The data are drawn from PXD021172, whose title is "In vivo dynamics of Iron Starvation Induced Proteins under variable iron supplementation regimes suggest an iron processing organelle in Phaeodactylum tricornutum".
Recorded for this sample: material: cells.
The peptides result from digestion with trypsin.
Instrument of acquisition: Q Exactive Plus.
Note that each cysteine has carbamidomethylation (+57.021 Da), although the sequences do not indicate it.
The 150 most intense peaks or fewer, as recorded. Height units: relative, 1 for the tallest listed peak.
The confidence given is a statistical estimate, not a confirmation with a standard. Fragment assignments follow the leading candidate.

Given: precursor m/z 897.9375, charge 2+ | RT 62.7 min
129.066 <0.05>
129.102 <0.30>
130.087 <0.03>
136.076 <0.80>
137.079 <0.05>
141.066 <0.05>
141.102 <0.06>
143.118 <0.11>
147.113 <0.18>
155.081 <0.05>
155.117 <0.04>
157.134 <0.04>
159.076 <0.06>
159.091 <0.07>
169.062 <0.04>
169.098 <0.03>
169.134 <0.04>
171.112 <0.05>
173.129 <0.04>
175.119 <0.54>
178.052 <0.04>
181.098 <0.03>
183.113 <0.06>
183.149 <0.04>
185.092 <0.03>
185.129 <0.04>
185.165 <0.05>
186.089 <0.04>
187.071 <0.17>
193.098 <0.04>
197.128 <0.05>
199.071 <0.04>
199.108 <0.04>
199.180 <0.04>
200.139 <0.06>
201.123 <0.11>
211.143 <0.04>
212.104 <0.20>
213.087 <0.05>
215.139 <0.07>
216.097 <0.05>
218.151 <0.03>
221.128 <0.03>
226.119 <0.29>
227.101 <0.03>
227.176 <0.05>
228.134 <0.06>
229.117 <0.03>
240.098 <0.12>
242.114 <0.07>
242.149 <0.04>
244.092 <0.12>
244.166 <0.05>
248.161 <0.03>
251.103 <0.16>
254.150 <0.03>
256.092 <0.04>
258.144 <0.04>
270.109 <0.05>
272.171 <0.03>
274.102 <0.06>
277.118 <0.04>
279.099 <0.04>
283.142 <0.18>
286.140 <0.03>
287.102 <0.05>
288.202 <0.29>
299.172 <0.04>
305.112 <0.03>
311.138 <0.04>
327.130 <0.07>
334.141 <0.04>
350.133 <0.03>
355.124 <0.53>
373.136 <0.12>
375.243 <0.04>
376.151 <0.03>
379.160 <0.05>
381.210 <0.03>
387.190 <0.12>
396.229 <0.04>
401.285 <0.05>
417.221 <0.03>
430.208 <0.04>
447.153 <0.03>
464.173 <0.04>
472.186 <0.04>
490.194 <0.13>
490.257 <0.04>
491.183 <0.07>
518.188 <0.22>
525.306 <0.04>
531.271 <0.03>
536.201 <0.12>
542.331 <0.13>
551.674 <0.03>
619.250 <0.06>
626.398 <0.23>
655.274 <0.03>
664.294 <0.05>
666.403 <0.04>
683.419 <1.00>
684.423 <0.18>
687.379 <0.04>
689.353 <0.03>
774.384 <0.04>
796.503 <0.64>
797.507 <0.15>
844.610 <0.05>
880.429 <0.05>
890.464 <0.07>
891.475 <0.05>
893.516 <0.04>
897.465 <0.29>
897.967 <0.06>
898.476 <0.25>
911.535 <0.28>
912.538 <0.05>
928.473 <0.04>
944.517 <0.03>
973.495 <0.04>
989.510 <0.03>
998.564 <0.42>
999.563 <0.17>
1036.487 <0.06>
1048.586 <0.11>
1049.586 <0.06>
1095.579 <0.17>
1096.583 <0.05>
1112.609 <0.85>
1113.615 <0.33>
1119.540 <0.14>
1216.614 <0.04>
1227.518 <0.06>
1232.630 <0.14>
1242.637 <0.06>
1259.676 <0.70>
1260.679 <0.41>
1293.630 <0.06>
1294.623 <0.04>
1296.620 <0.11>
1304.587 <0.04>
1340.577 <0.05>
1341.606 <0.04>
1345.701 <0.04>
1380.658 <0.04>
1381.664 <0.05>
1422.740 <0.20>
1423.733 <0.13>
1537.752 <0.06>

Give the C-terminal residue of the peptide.
Arginine, R.

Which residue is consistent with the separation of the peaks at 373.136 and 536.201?
gap=163.065; residue=tyrosine (Y); residue mass=163.063

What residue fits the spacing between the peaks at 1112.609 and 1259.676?
A residue mass of 147.068, that of phenylalanine (F), matches the observed gap of 147.067.

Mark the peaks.
175.119,y1 +R
288.202,y2 +L
401.285,y3 +I
626.398,y5 +PQ
683.419,y6 +G
796.503,y7 +I
911.535,y8 +D
998.564,y9 +S
1112.609,y10 +N
1259.676,y11 +F
1422.740,y12 +Y
1537.752,y13 +D
187.071,b2 +EG
373.136,b4 +AD
536.201,b5 +Y
893.516,y8-H2O
1095.579,y10-NH3
1242.637,y11-NH3
169.062,b2-H2O
240.098,b3-H2O
355.124,b4-H2O
518.188,b5-H2O
159.076,a2
129.066,int GA
143.118,int IG-CO
155.081,int GP
171.112,int IG
199.180,int IL-CO
201.123,int DI-CO
226.119,int PQ
227.176,int IL
229.117,int DI
242.149,int QI
244.092,int GAD
251.103,int DY-CO
279.099,int DY
283.142,int GPQ
286.140,int DIG
311.138,int YF
350.133,int ADY
136.076,immonium Y
137.079,immonium Y isotope
684.423,y6 isotope
797.507,y7 isotope
912.538,y8 isotope
999.563,y9 isotope
1096.583,y10-NH3 isotope
1113.615,y10 isotope
1260.679,y11 isotope
1423.733,y12 isotope

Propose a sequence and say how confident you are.
EGADYFNSDIGPQILR (prob. 99%)